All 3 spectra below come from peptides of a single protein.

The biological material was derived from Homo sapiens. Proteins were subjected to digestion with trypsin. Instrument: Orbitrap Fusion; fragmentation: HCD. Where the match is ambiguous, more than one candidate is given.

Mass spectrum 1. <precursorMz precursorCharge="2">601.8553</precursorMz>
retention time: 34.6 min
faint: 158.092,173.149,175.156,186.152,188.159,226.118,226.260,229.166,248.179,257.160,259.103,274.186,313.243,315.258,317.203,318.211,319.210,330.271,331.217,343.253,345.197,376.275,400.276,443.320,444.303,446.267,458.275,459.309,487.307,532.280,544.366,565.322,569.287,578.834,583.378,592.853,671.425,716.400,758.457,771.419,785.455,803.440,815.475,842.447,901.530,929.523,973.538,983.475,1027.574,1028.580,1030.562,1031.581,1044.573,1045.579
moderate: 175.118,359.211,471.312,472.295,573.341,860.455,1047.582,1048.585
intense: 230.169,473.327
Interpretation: [TMT6plex]-IGSLASGNVR
How sure: 0.99
Explained peaks: 175.12: y1; 274.19: y2; 532.28: y5; 716.40: y7; 803.44: y8; 860.46: y9; 343.25: b1; 400.28: b2; 487.31: b3; 671.43: b5; 758.46: b6; 815.48: b7; 929.52: b8; 1028.58: b9; 158.09: y1-17; 257.16: y2-17; 842.45: y9-18; 315.26: a1; 459.31: a3; 901.53: a8; 592.85: prec-18^2; 259.10: internal SGN; 230.17: intact tag

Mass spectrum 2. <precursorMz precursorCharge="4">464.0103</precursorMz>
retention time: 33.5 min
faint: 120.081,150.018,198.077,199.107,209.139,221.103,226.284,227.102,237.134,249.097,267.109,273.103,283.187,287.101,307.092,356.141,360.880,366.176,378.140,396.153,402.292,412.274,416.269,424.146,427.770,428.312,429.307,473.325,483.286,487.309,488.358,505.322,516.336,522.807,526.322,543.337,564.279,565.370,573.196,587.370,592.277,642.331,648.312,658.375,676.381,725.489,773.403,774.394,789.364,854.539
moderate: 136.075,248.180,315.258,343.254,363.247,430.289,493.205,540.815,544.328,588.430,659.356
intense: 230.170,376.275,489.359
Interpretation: [TMT6plex]-ISNDNPEEHVLK[TMT6plex]
How sure: 0.99
Explained peaks: 376.28: y1; 489.36: y2; 588.43: y3; 725.49: y4; 363.25: y4^2; 427.77: y5^2; 540.82: y7^2; 360.88: y7^3; 343.25: b1; 430.29: b2; 544.33: b3; 659.36: b4; 773.40: b5; 483.29: y6-18^2; 412.27: b2-18; 526.32: b3-18; 642.33: b4-17; 315.26: a1; 402.29: a2; 516.34: a3; 199.11: internal PE-28; 209.14: internal HV-28; 227.10: internal PE; 237.13: internal HV; 249.10: internal EH-18; 267.11: internal EH; 366.18: internal EHV; 378.14: internal EEH-18; 396.15: internal EEH; 493.21: internal PEEH; 592.28: internal PEEHV; 230.17: intact tag

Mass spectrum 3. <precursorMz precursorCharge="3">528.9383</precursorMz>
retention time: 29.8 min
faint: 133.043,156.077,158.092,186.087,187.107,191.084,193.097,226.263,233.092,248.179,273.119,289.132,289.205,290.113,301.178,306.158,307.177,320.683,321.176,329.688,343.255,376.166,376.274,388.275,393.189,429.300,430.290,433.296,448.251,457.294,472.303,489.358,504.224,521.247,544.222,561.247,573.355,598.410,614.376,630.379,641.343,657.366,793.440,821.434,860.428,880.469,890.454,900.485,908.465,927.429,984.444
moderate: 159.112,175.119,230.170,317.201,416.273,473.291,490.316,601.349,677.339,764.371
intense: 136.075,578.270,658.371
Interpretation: [TMT6plex]-SVGQGYSVGQSMR
How sure: 0.99
Explained peaks: 175.12: y1; 306.16: y2; 393.19: y3; 521.25: y4; 578.27: y5; 677.34: y6; 764.37: y7; 927.43: y8; 317.20: b1; 416.27: b2; 473.29: b3; 601.35: b4; 658.37: b5; 821.43: b6; 908.47: b7; 158.09: y1-17; 289.13: y2-17; 376.17: y3-17; 504.22: y4-17; 561.25: y5-17; 641.34: b5-17; 890.45: b7-18; 289.21: a1; 388.28: a2; 573.36: a4; 630.38: a5; 793.44: a6; 880.47: a7; 159.11: internal SV-28; 186.09: internal GQ; 187.11: internal SV; 273.12: internal GQS; 136.08: Imm-Y; 230.17: intact tag

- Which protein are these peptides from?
  Activity-dependent neuroprotector homeobox protein (ADNP, Q9H2P0).

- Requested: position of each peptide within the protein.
  IGSLASGNVR (287-296), SVGQGYSVGQSMR (336-348), ISNDNPEEHVLK (903-914).

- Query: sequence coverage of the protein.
  35 of 1102 residues (3%).